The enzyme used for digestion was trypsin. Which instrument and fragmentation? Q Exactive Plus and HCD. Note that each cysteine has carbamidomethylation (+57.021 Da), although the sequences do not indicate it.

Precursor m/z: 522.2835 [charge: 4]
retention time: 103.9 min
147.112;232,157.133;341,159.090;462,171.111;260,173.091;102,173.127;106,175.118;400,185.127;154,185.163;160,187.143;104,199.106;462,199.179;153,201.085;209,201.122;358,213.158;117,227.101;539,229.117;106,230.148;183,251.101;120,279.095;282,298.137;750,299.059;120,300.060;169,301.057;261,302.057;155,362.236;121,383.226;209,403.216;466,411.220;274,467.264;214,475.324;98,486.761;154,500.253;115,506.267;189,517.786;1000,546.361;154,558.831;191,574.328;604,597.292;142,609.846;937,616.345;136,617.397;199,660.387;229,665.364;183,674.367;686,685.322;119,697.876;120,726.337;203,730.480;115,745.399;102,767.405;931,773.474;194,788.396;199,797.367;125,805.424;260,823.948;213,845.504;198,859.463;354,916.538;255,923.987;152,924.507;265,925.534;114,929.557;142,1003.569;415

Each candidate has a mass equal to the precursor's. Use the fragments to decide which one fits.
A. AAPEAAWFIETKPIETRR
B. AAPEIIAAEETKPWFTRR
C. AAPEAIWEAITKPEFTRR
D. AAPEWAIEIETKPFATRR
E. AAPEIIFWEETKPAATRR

Choice C (AAPEAIWEAITKPEFTRR). Matched b and y ions stand at 4 for A, 3 for B, 12 for C, 5 for D and 3 for E.

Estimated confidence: 0.99
Fragment assignments:
  157.133 int. AI-CO
  159.090 immonium W
  173.091 int. EA-CO
  175.118 y1
  185.127 int. AI
  199.106 int. PE-CO
  201.085 int. EA
  227.101 int. PE
  230.148 int. TK
  298.137 int. APE
  403.216 y6 2+
  411.220 int. PEAI
  467.264 y7 2+
  486.761 y16 4+
  517.786 y8 2+
  574.328 y9 2+
  609.846 y10 2+
  665.364 y11-H2O 2+
  674.367 y11 2+
  726.337 int. PEAIWE
  767.405 y12 2+
  788.396 y6-NH3
  805.424 y6
  823.948 y13 2+
  859.463 y14 2+
  923.987 y15 2+